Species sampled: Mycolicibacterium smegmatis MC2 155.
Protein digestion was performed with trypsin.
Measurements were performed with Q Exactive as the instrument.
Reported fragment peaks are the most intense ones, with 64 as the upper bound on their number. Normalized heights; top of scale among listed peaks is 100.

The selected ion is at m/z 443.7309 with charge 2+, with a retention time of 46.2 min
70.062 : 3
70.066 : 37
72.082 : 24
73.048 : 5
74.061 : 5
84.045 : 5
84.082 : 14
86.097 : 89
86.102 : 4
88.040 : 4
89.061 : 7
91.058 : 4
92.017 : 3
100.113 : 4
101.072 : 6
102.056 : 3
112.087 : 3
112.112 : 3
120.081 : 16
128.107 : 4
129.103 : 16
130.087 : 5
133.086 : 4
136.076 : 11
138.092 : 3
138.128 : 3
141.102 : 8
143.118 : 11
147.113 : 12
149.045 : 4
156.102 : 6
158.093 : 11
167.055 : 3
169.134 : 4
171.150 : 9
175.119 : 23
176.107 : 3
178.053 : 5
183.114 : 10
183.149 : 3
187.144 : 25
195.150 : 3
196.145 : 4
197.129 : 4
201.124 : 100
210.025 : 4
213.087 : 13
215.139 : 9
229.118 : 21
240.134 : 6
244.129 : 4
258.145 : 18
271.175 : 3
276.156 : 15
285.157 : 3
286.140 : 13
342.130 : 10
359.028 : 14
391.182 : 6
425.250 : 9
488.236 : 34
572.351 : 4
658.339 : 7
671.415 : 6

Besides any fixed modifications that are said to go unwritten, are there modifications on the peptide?
Modifications to report: none.

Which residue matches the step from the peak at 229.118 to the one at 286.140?
Difference 57.022, in line with glycine (G) (residue mass 57.021).

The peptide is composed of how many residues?
8 residues long.

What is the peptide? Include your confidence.
DLGIPDEK
Estimated confidence: 99%
Next best: none close

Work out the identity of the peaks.
70.066,Imm-P
84.045,Imm-E-H2O
84.082,Imm-K-NH3
86.097,Imm-L/I
88.040,a1
102.056,Imm-E
129.103,y1-H2O
130.087,y1-NH3
147.113,y1
201.124,a2
213.087,internal PD
229.118,b2
258.145,a3
276.156,y2
286.140,b3
342.130,internal PDE
391.182,y3
488.236,y4
658.339,y6

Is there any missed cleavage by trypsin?
None were missed.